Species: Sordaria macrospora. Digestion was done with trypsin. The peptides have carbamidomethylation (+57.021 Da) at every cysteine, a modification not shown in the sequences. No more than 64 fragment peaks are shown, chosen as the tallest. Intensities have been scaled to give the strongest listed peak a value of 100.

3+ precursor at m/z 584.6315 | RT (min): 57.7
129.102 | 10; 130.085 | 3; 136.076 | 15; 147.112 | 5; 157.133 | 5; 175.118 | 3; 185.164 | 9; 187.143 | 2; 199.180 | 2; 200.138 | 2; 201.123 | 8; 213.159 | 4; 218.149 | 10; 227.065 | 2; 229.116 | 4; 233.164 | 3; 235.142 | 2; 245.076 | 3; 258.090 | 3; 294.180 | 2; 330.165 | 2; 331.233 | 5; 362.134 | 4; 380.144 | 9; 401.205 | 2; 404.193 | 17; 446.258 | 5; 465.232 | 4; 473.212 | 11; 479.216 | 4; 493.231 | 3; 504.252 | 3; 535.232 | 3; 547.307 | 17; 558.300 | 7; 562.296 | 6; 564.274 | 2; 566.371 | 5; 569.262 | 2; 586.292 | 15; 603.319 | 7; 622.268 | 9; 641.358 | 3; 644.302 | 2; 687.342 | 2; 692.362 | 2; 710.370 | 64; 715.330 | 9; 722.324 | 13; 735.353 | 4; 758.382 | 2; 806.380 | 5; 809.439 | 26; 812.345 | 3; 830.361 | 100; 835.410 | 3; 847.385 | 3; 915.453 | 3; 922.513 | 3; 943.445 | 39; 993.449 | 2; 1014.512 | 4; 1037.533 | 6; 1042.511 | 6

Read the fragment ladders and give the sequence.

Charge 3+ and m/z 584.6315 put the neutral mass of the precursor at 1750.873 Da.

y series, read from the C-terminus, starting from water plus a proton (19.018):
y1 147.112: +128.094 = K
y2 218.149: +71.037 = A
y3 331.233: +113.084 = L/I
y4 446.258: +115.025 = D
y5 547.307: +101.049 = T
y6 710.370: +163.063 = Y
y7 809.439: +99.069 = V
y8 922.513: +113.074 = L/I
Subtracting the last y ion from MH+: 829.37 = a stretch of undetermined residues

The b-ion series, read from the N-terminus, with a start of 1.007 (one proton):
b? 473.212: +472.205 = a stretch of undetermined residues
b? 586.292: +113.080 = L/I
b? 715.330: +129.038 = E
b? 830.361: +115.031 = D
b? 943.445: +113.084 = L/I
b? 1042.511: +99.066 = V

Sequence with mass gaps: <472.205>LEDLVYTDLAK. Read L as L or I.

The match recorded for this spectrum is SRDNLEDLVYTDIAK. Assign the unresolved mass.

- SRDN: calculated 472.203, observed 472.205
The whole peptide comes to 1750.874 Da, against 1750.873 measured.

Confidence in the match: very high
Peak annotations:
| m/z | ion |
|---|---|
| 830.36 | b7 |
| 710.37 | y6 |
| 943.45 | b8 |
| 809.44 | y7 |
| 547.31 | y5 |
| 136.08 | imm(Y) |
| 586.29 | b5 |
| 473.21 | b4 |
| 129.10 | y1-H2O |
| 218.15 | y2 |
| 380.14 | int. YTD |
| 185.16 | int. LV-CO |
| 715.33 | b6 |
| 201.12 | y2-NH3 |
| 558.30 | a5 |
| 1042.51 | b9 |
| 147.11 | y1 |
| 331.23 | y3 |
| 446.26 | y4 |
| 213.16 | int. LV |
| 362.13 | int. YTD-H2O |
| 229.12 | int. DL |
| 1014.51 | a9 |
| 812.35 | b7-H2O |
| 493.23 | int. YTDI |
| 245.08 | int. ED |
| 130.09 | y1-NH3 |
| 922.51 | y8 |
| 915.45 | a8 |
| 569.26 | b5-NH3 |
| 227.07 | int. ED-H2O |
| 687.34 | a6 |
| 401.21 | int. TDIA |
| 692.36 | y6-H2O |
| 330.17 | int. TDI |
| 200.14 | y2-H2O |
Likely co-fragmented peptide: VGNYAGVEGVALSMPCK (3+), giving y3 404.19, y4 535.23, y5 622.27, y6 735.35, b9 847.39